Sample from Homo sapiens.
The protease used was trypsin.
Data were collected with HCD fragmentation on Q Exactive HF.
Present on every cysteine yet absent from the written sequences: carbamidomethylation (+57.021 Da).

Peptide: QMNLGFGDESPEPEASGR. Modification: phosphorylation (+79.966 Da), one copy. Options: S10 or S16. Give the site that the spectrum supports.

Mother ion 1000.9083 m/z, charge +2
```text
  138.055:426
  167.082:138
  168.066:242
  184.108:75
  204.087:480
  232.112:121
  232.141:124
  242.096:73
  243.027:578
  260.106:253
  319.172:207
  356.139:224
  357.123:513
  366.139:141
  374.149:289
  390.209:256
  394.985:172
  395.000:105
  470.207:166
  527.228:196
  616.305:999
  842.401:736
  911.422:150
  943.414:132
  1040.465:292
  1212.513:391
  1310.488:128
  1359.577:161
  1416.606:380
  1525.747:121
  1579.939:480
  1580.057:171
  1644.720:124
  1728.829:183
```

The signal assigned to y4 at 390.209, y6 at 616.305 and y8 at 842.401 is compatible with S10 and not with S16. Result: site S10, QMNLGFGDES[Phospho]PEPEASGR.

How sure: 99%
Interpreted peaks: y2 at 232.141; y3 at 319.172; y4 at 390.209; y6 at 616.305; y8 at 842.401; y12 at 1310.488; b2 at 260.106; b3 at 374.149; y9-H3PO4 at 911.422; y10-H3PO4 at 1040.465; y12-H3PO4 at 1212.513; y13-H3PO4 at 1359.577; y14-H3PO4 at 1416.606; b2-H2O at 242.096; b3-H2O at 356.139; b3-NH3 at 357.123; b4-NH3 at 470.207; b5-NH3 at 527.228; a2 at 232.112